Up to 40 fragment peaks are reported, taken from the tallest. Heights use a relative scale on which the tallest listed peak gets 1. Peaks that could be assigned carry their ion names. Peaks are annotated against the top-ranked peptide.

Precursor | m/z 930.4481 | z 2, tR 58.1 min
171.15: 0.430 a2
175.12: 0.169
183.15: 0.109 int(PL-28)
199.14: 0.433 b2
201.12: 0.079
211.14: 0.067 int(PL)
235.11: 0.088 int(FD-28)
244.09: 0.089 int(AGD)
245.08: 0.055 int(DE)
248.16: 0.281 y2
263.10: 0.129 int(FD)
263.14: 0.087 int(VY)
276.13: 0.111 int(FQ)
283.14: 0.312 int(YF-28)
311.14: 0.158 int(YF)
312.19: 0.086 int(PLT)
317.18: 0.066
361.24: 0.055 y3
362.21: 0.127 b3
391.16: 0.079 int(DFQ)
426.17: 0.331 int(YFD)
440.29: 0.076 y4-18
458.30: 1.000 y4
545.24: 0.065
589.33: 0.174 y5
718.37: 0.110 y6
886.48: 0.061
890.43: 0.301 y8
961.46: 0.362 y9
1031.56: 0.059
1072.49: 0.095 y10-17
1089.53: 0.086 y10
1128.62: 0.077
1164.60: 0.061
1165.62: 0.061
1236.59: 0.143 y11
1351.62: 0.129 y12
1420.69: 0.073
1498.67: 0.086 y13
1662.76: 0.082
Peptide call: VVYFDFQAGDEMPLTK
Match probability: 99%
Modifications: none
Chemical formula: C86H126N18O26S
Mass error: +0.3 ppm
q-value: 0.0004
Residues whose order the peaks leave open: G9-D10, T15-K16

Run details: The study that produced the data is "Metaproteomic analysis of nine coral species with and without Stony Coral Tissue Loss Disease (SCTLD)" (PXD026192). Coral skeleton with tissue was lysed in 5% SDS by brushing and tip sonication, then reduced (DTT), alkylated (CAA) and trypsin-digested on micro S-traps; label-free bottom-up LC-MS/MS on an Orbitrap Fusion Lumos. Recorded for this sample: organism: Meandrina meandrites; material: coral nubbin (tissue with skeleton). The proteins underwent trypsin digestion. For these measurements the instrument was Orbitrap Fusion Lumos.